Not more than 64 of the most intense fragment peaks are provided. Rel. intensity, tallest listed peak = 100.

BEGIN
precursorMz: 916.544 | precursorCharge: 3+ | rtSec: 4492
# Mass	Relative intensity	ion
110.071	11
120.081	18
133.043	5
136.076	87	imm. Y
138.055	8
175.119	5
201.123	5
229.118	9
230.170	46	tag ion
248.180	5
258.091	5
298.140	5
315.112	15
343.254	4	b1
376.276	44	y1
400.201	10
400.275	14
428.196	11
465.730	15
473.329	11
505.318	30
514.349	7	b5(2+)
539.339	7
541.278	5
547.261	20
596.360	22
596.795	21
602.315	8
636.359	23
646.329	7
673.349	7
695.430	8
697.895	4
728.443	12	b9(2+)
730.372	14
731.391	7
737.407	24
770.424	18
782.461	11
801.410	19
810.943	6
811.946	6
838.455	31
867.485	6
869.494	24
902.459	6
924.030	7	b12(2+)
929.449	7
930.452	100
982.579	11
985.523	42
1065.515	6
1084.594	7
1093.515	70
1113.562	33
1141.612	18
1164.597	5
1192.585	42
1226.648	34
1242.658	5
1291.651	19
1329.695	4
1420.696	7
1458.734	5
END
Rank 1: [+229.1629]-IIVK[+229.1629]DLAEDLYDGQVLQK[+229.1629] (prob. 0.90)
Molecular formula: C117[13C]12H214N25[15N]3O36 | Theoretical neutral mass: 2746.6089 Da | Matched intensity: 19% | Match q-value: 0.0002 | Order not shown by the fragments: I2-D5, L6-D9, L10-D12, G13-Q17
Likely co-fragmented peptide: [+229.1629]-WGEAGAEYVVESTGVFTTMEK[+229.1629]/3 at m/z 917.13, with y2 505.318, b3 602.315, y3 636.359, b4 673.349, b5 730.372, y4 737.407, b6 801.410, y5 838.455, b7 930.452, y6 985.523, y7 1084.594, b8 1093.515, y8 1141.612, b9 1192.585, y9 1242.658, b10 1291.651, y10 1329.695, b11 1420.696, y11 1458.734

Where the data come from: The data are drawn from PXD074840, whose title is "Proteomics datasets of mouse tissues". The sample was prepared from Mus musculus. Sample conditions: strain: C57BL/6N; sex: male and female mixed in TMT set. Proteins were cut into peptides with trypsin. Run on Orbitrap Exploris 240, fragmented with HCD.